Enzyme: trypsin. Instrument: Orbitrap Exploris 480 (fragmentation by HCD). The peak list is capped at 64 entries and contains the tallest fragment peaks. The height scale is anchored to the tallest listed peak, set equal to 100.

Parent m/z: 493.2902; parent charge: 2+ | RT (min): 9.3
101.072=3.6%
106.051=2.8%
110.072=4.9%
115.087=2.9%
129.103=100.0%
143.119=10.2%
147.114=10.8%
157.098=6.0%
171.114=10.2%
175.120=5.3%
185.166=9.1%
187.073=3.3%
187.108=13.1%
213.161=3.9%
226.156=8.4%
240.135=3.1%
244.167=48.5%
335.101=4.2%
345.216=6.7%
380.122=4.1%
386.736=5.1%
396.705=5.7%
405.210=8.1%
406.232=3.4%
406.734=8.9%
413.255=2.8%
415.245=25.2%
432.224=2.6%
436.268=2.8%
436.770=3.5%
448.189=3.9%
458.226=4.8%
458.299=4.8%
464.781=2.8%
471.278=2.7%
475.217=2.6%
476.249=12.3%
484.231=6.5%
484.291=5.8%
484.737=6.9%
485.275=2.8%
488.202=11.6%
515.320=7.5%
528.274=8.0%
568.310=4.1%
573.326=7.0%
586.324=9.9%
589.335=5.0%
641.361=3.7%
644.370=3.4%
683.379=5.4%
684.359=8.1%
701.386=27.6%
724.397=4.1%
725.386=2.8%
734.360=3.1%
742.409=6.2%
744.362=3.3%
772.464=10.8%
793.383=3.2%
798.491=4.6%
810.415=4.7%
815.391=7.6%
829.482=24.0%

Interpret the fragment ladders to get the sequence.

The precursor sits at m/z 493.2902 with charge 2+, so the neutral mass is 984.566 Da.

Stepping through the y ions from the C-terminus, beginning from water plus a proton (19.018):
y1 147.114: +128.096 = K
y2 244.167: +97.053 = P
y3 345.216: +101.049 = T
y4 458.299: +113.083 = L/I
y5 573.326: +115.027 = D
y6 701.386: +128.060 = Q
y7 829.482: +128.096 = K
Last y ion to whole peptide (MH+): 156.09 = a gap consistent with R, or G + V

The b ions, taken from the N-terminus, build up from a proton (1.007):
b? 157.098: +156.091 = a gap consistent with R, or G + V
b? 413.255: +256.157 = a gap consistent with K + Q
b? 528.274: +115.019 = D
b? 641.361: +113.087 = L/I
b? 742.409: +101.048 = T
Step from the last b ion to MH+ less water: 225.15 = a gap consistent with K + P

These steps get as far as [156.091]KQDLTPK, leaving the gaps open. L = Leu or Ile.

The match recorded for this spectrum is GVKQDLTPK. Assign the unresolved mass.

The gap of 156.091 is GV, calculated 156.090.
Whole peptide: calculated 984.560 Da, measured 984.566.

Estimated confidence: 99%
Assigned peaks:
129.103: a2
244.167: y2
701.386: y6
415.245: y7++
829.482: y7
147.114: y1
406.734: y7-NH3++
226.156: y2-H2O
684.359: y6-NH3
528.274: b5
573.326: y5
345.216: y3
742.409: b7
157.098: b2
484.291: prec-H2O++
683.379: y6-H2O
458.226: internal-QDLT
458.299: y4
724.397: b7-H2O
641.361: b6
101.072: immonium Q
725.386: b7-NH3
485.275: internal-KQDL
464.781: y8++
413.255: b4